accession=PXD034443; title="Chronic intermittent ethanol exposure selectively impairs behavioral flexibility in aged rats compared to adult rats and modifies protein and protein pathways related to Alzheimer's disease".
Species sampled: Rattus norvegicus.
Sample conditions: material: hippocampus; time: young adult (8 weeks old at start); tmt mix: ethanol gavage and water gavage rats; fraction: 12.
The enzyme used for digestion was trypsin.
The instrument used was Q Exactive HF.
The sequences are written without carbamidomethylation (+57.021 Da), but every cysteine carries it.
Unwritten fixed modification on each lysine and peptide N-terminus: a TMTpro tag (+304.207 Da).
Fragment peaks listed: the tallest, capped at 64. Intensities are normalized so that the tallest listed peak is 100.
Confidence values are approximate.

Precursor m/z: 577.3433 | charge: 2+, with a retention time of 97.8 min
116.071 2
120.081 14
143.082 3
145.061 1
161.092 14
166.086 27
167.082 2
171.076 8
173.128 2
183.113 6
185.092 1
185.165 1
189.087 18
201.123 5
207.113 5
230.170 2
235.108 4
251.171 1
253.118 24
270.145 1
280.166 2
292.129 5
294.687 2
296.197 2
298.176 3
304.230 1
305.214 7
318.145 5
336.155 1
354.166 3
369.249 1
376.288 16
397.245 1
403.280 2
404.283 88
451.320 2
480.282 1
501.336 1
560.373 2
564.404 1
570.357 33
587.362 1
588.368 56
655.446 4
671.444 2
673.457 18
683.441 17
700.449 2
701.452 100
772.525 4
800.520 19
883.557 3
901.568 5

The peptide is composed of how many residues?
Residues: 8.

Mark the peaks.
166.086 = y(1) +F, 253.118 = y(2) +S, 354.166 = y(3) +T, 404.283 = b(1) +V, 501.336 = b(2) +P, 588.368 = b(3) +S, 701.452 = b(4) +L, 800.520 = b(5) +V, 901.568 = b(6) +T, 235.108 = y(2)-H2O, 336.155 = y(3)-H2O, 570.357 = b(3)-H2O, 683.441 = b(4)-H2O, 883.557 = b(6)-H2O, 376.288 = a(1), 560.373 = a(3), 673.457 = a(4), 772.525 = a(5), 161.092 = internal TS-CO, 167.082 = internal PS-H2O, 171.076 = internal TS-H2O, 173.128 = internal SL-CO, 183.113 = internal SL-H2O, 185.092 = internal PS, 189.087 = internal TS, 201.123 = internal SL, 280.166 = internal PSL-H2O, 298.176 = internal PSL, 397.245 = internal PSLV, 120.081 = F immonium, 305.214 = cleaved tag

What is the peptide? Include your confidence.
VPSLVTSF (confident)

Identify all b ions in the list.
b1, b2, b3, b4, b5 and b6.

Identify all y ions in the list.
y1, y2 and y3.

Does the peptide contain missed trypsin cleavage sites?
No missed sites.